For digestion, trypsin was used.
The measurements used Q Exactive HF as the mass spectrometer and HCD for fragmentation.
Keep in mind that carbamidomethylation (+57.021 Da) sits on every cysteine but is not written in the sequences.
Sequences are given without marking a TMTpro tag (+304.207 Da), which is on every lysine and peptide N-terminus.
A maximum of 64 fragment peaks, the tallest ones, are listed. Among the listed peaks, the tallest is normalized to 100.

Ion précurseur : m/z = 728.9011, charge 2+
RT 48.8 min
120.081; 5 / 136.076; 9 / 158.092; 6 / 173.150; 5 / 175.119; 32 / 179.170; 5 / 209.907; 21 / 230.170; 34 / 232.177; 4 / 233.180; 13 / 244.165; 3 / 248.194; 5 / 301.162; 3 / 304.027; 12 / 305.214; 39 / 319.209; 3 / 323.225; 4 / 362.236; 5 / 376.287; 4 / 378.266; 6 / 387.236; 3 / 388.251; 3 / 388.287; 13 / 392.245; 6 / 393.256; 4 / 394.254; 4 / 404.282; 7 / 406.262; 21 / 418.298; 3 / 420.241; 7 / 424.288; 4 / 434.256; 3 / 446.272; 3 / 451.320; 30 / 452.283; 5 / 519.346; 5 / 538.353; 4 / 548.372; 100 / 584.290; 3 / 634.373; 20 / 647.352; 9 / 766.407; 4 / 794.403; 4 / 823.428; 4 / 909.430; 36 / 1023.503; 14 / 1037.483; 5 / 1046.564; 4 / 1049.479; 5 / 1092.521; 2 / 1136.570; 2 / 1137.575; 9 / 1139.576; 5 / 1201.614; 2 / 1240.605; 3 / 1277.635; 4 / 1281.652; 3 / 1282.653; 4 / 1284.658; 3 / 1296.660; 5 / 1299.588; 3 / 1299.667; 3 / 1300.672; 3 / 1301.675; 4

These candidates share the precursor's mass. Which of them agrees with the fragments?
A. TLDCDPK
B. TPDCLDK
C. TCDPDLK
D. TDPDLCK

A, that is, TLDCDPK. b and y ions matched to peaks: 8 for A, 3 for B, 2 for C and 3 for D.

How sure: firm
Peak assignments: 305.214 -> whole tag; 378.266 -> a1; 406.262 -> b1; 451.320 -> y1; 519.346 -> b2; 548.372 -> y2; 634.373 -> b3; 766.407 -> a4; 794.403 -> b4; 823.428 -> y4; 909.430 -> b5